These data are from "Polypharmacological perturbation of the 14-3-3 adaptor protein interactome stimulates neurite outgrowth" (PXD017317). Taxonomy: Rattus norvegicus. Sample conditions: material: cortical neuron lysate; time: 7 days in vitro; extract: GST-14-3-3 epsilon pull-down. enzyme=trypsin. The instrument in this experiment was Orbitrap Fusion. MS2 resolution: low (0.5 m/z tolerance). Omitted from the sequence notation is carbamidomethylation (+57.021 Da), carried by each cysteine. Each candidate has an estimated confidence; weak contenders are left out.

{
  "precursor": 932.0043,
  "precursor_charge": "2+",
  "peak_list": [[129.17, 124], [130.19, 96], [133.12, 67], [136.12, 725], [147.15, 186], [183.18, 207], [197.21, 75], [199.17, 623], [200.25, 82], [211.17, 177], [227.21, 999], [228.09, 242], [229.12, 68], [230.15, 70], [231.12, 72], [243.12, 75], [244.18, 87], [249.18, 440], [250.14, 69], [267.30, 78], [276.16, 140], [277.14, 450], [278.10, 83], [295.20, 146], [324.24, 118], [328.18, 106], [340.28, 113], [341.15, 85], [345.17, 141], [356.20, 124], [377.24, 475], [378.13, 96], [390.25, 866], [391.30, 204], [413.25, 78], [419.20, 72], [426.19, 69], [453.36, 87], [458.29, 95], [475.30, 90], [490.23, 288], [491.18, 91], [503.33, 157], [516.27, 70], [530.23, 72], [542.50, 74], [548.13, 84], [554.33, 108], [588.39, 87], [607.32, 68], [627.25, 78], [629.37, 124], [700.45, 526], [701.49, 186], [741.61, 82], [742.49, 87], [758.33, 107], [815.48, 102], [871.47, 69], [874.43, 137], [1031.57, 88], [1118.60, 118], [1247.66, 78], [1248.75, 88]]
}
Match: LLYLLESTDDPIITEK
Estimated confidence: very strong
Could also be: nothing close
Mods: none; Chemical formula: C85H139N17O29; Precursor mass error: +0.9 ppm; Bond coverage: 12 of 15; Observed mass: 1861.994 Da
Assigned peaks: 129.17 is y1-H2O, 136.12 is imm. Y, 147.15 is y1, 199.17 is a2, 227.21 is b2, 276.16 is y2, 377.24 is y3, 378.13 is y3 isotope, 390.25 is b3, 391.30 is b3 isotope, 475.30 is a4, 490.23 is y4, 491.18 is y4 isotope, 503.33 is b4, 516.27 is y9²⁺, 588.39 is a5, 700.45 is y6, 701.49 is y6 isotope, 815.48 is y7, 1031.57 is y9, 1118.60 is y10, 1247.66 is y11